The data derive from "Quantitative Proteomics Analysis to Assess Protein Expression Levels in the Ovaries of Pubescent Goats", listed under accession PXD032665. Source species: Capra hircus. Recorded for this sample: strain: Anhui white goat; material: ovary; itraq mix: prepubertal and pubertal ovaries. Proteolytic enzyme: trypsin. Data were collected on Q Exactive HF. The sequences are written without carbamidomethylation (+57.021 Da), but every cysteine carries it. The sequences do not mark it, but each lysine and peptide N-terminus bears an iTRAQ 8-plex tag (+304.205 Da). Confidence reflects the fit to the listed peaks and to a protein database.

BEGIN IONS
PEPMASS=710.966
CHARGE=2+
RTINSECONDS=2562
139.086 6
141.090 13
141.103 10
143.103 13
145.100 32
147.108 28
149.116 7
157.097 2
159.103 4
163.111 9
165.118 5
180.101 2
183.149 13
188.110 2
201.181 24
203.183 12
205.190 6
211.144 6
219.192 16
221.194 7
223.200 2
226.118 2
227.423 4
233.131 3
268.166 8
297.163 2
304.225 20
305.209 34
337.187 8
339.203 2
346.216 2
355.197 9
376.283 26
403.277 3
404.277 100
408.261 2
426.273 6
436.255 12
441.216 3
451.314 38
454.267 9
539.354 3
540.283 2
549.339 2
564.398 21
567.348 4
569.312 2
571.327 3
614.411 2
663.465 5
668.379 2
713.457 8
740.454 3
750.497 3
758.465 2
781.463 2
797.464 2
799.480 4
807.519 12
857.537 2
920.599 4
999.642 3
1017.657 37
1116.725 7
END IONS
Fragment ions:
mz,ion
451.314,y1+
564.398,y2+
663.465,y3+
750.497,y4+
807.519,y5+
920.599,y6+
1017.657,y7+
404.277,b1+
614.411,b3+
758.465,b5+
857.537,b6+
999.642,y7-H2O+
740.454,b5-H2O+
376.283,a1+
268.166,internal PLG
355.197,internal PLGS
567.348,internal PLGSVI
305.209,intact tag
Peptide matches:
  VPLGSVIK [99%]
Monoisotopic mass: 1419.9275 Da
Cleavages seen: 7 of 7
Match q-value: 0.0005
From protein: Amine oxidase (MAOB, A0A452FZL6)
Precursor neutral mass: 1419.917 Da